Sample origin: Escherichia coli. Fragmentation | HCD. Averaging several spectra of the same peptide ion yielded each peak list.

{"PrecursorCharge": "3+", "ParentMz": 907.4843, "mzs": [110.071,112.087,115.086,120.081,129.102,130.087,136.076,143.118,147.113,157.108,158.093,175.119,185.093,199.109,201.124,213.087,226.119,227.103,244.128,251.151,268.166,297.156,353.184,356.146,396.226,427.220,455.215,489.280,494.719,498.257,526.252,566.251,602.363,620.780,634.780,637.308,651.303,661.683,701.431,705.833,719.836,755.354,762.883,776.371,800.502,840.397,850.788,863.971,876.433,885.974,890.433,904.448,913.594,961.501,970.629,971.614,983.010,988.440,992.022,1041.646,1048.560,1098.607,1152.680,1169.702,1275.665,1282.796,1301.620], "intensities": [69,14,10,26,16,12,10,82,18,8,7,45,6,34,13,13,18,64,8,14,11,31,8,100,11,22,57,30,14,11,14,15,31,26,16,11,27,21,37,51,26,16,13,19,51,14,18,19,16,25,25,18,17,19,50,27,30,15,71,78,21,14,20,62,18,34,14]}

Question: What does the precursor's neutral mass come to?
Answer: 2719.431 Da, calculated as (m/z − 1.00728) × 3.

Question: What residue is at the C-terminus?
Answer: Residue: arginine (R).

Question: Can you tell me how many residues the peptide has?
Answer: 26 residues in total.

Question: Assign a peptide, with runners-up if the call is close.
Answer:
#1 GLPEEVIPDLAEHLQAGIVVLGTVGR with a potassium ion in place of a proton (+37.956 Da); the site is not settled (very strong)

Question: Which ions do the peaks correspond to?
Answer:
175.12: y1+ +R
489.28: y5+
602.36: y6+ +L
701.43: y7+ +V
800.50: y8+ +V
913.59: y9+ +I
970.63: y10+ +G
1041.65: y11+ +A
1169.70: y12+ +Q
1282.80: y13+ +L
885.97: y17++
992.02: y19++ +PD
1048.56: y20++ +I
1275.67: y24++
850.79: y24+++
268.17: b3+ +GLP
526.25: b5+ +EE
1301.62: b12+
719.84: b13++ +H
776.37: b14++ +L
840.40: b15++ +Q
904.45: b17++ +AG
157.11: y1-H2O+
158.09: y1-NH3+
1152.68: y12-NH3+
983.01: y19-H2O++
143.12: a2+
498.26: a5+
185.09: internal-PD-CO
199.11: internal-PE-CO
201.12: internal-TV
213.09: internal-PD
227.10: internal-PE
251.15: internal-HL
356.15: internal-PEE
455.22: internal-PEEV
110.07: imm(H)
112.09: imm(R-NH3)